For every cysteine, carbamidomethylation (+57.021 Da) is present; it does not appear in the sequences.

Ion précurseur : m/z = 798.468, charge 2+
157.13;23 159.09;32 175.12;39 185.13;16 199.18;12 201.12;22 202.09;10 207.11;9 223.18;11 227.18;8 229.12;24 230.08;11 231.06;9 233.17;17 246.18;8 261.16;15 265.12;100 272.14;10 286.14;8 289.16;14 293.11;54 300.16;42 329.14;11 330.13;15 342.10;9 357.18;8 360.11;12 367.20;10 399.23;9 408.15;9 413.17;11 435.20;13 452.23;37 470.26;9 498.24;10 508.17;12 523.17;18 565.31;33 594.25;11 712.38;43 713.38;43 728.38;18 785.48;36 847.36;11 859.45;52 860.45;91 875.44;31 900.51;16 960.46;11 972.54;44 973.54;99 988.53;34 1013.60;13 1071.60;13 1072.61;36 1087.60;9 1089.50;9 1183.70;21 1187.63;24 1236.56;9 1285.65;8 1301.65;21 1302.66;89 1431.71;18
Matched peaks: a(2) at 157.13 | b(2) at 185.13 | y(2) at 246.18 | b(3) at 300.16 | b(5) at 470.26 | y(7) at 785.48 | y(8) at 900.51 | y(9) at 1013.60 | y(11) at 1183.70
Putative IDs:
#1 AIDIGLLN(deam)PELTVVK (prob. 0.90)
Elemental formula: C73H126N16O23
Calculated monoisotopic mass: 1594.9182 Da
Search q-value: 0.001
Precursor neutral mass: 1594.921 Da
Residues whose order the peaks leave open: A1-I2, P9-V13, V14-K15

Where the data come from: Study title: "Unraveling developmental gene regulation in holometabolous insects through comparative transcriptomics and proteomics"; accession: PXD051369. The analysed material came from Bombyx mori. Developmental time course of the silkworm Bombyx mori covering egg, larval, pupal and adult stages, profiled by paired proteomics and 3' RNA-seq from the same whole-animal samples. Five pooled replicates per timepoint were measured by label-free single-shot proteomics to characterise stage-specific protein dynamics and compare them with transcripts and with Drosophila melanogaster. Sample conditions: material: whole animal; time: pupa, day 3 post-pupation; stage: pupa. Protease for the digest: trypsin. The peptide ions were fragmented by HCD; the mass spectrometer was Orbitrap Exploris 480.